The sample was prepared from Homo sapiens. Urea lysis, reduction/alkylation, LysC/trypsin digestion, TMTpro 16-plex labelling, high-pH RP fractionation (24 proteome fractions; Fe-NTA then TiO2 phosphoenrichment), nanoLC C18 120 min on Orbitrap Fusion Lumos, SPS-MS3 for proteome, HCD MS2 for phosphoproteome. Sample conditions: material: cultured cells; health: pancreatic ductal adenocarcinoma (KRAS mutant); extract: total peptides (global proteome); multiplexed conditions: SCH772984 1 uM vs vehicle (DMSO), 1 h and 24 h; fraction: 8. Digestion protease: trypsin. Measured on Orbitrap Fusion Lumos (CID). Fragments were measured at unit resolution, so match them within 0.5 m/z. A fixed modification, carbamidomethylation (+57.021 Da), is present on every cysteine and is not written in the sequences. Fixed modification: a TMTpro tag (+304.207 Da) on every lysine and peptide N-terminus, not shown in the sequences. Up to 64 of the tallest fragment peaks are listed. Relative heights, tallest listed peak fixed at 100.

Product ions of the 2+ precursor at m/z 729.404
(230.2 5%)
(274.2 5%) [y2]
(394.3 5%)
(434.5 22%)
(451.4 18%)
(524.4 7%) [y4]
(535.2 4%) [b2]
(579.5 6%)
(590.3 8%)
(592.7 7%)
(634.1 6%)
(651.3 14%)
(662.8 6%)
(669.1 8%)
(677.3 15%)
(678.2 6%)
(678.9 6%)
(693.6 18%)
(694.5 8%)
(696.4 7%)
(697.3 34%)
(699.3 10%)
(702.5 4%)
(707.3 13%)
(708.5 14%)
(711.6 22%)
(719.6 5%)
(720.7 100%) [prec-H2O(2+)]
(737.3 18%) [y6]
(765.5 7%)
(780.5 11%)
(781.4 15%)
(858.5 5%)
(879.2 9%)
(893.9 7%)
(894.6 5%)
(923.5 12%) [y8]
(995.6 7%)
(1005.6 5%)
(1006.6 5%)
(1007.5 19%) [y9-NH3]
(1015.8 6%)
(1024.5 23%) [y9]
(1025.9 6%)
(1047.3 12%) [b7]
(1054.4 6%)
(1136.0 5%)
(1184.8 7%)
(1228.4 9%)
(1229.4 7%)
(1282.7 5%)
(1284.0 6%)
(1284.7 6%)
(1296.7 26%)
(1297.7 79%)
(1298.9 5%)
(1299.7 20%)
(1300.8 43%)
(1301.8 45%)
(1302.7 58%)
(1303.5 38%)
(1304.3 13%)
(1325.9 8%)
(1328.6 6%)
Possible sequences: {"ETGENVLHVR": "99%"}
Modified residues: only the fixed ones | Chemical formula: C56[13C]7H105N17[15N]2O20 | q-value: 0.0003 | Protein's organism: Homo sapiens | Order not shown by the fragments: G3-E4, N5-V6, V9-R10